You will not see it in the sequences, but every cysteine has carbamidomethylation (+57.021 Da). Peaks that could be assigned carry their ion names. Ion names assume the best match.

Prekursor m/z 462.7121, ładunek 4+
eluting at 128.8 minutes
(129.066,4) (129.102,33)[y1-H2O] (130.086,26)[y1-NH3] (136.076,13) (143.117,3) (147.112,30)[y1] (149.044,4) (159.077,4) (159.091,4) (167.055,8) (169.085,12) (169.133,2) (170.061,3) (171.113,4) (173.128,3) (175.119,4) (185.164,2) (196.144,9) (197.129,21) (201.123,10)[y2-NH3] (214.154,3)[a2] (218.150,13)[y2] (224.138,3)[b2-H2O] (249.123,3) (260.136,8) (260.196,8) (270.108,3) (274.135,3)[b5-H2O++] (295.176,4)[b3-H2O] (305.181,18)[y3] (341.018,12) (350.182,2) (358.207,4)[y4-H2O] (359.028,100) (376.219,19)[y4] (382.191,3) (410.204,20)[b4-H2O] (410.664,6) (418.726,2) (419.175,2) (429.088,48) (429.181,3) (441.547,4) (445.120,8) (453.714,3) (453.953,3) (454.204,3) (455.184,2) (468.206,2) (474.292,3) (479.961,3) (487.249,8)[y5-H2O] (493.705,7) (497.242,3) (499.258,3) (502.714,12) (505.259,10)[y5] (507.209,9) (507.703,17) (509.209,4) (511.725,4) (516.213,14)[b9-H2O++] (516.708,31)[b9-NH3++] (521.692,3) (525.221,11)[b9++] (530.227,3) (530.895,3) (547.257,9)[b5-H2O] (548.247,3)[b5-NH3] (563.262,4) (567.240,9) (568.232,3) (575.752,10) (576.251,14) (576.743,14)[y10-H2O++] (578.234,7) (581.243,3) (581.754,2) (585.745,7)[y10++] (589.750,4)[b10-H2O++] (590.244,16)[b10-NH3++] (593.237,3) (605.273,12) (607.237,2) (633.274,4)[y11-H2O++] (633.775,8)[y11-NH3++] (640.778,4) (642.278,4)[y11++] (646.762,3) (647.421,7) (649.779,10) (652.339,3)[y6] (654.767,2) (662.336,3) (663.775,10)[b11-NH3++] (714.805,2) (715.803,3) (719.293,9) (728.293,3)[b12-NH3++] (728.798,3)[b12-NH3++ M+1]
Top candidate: QLADHLGFEFFEASAK and a calcium ion in place of two protons (+37.947 Da), position not fixed by the fragments
Match confidence: 90%
Also possible: none close
Source protein: Ras-related protein Rab-3A (Rab3a, P63011); Location: 152-167; Species: Mus musculus

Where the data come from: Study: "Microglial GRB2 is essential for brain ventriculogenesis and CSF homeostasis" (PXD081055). Sample species: Mus musculus. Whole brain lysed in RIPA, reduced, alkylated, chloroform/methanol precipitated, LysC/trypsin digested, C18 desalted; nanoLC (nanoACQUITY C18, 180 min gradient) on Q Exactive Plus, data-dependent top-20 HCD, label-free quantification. Sample details: material: whole brain; genotype: microglia-specific Grb2 knockout (Cx3cr1-Cre Grb2 fl/fl); health: hydrocephalus. The proteins had been digested by trypsin. Note that the data were acquired on Q Exactive Plus with HCD fragmentation.